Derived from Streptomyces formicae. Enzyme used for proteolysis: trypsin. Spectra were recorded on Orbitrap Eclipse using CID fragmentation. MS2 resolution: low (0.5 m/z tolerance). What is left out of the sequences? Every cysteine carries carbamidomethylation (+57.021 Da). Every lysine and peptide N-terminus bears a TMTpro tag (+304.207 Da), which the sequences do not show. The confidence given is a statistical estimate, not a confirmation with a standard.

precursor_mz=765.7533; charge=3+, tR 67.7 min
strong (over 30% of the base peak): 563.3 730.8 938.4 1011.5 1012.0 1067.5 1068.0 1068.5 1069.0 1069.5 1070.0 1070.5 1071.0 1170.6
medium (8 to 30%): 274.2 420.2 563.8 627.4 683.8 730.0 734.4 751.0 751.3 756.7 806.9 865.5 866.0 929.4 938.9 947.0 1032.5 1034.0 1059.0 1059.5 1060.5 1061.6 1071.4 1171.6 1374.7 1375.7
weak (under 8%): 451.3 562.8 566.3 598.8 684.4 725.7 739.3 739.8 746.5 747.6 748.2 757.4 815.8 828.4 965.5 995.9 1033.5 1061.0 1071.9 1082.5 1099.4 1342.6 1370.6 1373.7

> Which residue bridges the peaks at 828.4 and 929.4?
The spacing of 101.0 matches threonine (T), whose residue mass is 101.0.

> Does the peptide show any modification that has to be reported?
None to report.

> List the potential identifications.
DTKGDAGLTYVYEVR
Assignment confidence: 0.99
Not ruled out: -

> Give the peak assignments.
| m/z | ion |
|---|---|
| 274.2 | y2 |
| 420.2 | b1 |
| 563.3 | b5++ |
| 566.3 | y4 |
| 598.8 | b6++ |
| 627.4 | b7++ |
| 683.8 | b8++ |
| 734.4 | b9++ |
| 806.9 | b10-H2O++ |
| 815.8 | b10++ |
| 828.4 | y6 |
| 865.5 | b11++ |
| 929.4 | y7 |
| 938.4 | y14++ |
| 947.0 | b12++ |
| 1011.5 | b13++ |
| 1061.0 | b14++ |
| 1082.5 | y9-NH3 |
| 1099.4 | y9 |
| 1170.6 | y10 |
| 1171.6 | y10 M+1 |
| 1342.6 | y12 |

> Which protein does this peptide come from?
Ring canal kelch-like protein (KY5_0169, A0A291Q108), residues 208 to 222.

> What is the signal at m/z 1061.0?
m/z 1061.0 is labelled b14++, which refers to the first 14 residues (DTKGDAGLTYVYEV), charge 2+.

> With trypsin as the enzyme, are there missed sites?
1 in total, after K3.